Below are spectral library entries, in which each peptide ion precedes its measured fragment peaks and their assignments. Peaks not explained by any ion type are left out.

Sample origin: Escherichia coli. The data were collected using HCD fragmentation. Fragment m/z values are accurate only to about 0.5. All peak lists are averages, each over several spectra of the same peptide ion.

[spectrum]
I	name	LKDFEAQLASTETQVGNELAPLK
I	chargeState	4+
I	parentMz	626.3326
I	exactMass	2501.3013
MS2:
  242.15;22 <b2 or y2-H2O>
  339.27;20 <y3-H2O or b3-H2O>
  357.28;100 <y3>
  428.30;52 <y4>
  541.40;29 <y5>
  633.39;19 <b5>
  670.38;20 <y6>
  704.40;18 <b6>
  784.45;22 <y7>
  832.35;37 <b7>
  841.50;60 <y8>
  842.47;26 <y8 isotope>
  940.56;32 <y9>
  945.50;19 <b8>
Confidence: very high